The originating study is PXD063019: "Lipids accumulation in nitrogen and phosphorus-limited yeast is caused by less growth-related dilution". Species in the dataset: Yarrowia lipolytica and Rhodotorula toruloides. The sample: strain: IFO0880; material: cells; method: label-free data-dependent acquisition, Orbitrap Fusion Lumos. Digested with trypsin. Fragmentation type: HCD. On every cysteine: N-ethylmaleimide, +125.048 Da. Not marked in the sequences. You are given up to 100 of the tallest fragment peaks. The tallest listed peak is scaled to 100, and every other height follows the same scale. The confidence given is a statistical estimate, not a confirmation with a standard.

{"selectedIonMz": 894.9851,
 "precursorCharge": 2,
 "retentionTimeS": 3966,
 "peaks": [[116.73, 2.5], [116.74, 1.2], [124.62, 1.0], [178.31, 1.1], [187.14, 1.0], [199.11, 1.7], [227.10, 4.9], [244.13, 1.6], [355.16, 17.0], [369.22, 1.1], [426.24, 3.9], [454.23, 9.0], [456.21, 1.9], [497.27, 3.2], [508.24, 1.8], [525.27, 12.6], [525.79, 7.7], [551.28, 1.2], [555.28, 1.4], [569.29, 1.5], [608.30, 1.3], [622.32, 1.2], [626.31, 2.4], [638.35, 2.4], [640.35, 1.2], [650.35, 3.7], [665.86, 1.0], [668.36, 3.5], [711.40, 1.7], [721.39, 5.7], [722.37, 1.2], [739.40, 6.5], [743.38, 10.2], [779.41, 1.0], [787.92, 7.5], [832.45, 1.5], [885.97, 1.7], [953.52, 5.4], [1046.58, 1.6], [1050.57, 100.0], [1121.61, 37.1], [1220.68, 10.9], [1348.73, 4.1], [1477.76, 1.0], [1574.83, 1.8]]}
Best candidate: LTPEQVAPPLPGYGPPR (confidence 0.99)
Matched intensity: 90%
Bond coverage: 8 of 16
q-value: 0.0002
Observed mass: 1787.956 Da
Order not fixed by the main ion series: L1-T2, P3-E4, P9-L10, P11-G14, P15-R17
Interpreted peaks:
- 187.14: a2+
- 199.11: int TP
- 227.10: int PE
- 355.16: int PEQ
- 369.22: y3+
- 454.23: int PEQV
- 456.21: int TPEQ
- 525.27: int PEQVA
- 525.79: y10++
- 551.28: b5-H2O+
- 569.29: b5+
- 622.32: int PEQVAP
- 650.35: b6-H2O+
- 668.36: b6+
- 711.40: a7+
- 721.39: b7-H2O+
- 722.37: b7-NH3+
- 739.40: b7+
- 743.38: y7+
- 779.41: y15-NH3++
- 787.92: y15++
- 953.52: y9+
- 1046.58: b10+
- 1050.57: y10+
- 1121.61: y11+
- 1220.68: y12+
- 1348.73: y13+
- 1574.83: y15+